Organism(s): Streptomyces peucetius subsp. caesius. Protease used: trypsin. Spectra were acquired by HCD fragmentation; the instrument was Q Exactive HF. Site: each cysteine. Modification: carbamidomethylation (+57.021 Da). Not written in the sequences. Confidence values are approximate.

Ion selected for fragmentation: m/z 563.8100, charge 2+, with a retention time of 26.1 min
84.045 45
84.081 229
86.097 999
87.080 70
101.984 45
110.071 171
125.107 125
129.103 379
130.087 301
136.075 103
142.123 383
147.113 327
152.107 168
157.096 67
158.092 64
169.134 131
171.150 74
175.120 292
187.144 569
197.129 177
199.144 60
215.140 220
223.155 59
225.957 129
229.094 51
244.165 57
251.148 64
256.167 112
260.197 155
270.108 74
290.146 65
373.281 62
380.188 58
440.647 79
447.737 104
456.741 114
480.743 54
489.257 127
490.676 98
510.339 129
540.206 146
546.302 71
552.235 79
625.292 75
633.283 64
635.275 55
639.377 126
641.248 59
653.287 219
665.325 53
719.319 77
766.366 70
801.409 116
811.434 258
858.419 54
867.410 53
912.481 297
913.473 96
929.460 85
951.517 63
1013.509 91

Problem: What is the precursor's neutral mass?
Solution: Result 1125.605 Da; calc: (m/z − 1.00728) × 2.

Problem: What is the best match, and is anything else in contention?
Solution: LTTGDEHIIK, confident

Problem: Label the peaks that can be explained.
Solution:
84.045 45 E-H2O immonium
84.081 229 K-NH3 immonium
86.097 999 L/I immonium
87.080 70 ?
101.984 45 ?
110.071 171 H immonium
125.107 125 ?
129.103 379 y1-H2O
130.087 301 y1-NH3
136.075 103 ?
142.123 383 ?
147.113 327 y1
152.107 168 ?
157.096 67 ?
158.092 64 ?
169.134 131 ?
171.150 74 ?
175.120 292 ?
187.144 569 a2
197.129 177 b2-H2O
199.144 60 ?
215.140 220 b2
223.155 59 internal-HI-CO
225.957 129 ?
229.094 51 ?
244.165 57 ?
251.148 64 internal-HI
256.167 112 ?
260.197 155 y2
270.108 74 ?
290.146 65 ?
373.281 62 y3
380.188 58 ?
440.647 79 ?
447.737 104 y8-H2O 2+
456.741 114 y8 2+
480.743 54 ?
489.257 127 ?
490.676 98 ?
510.339 129 y4
540.206 146 ?
546.302 71 ?
552.235 79 ?
625.292 75 ?
633.283 64 ?
635.275 55 ?
639.377 126 y5
641.248 59 ?
653.287 219 ?
665.325 53 ?
719.319 77 ?
766.366 70 ?
801.409 116 ?
811.434 258 y7
858.419 54 ?
867.410 53 b8
912.481 297 y8
913.473 96 ?
929.460 85 ?
951.517 63 ?
1013.509 91 y9

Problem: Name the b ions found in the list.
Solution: b2 and b8.

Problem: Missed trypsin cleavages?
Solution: Zero.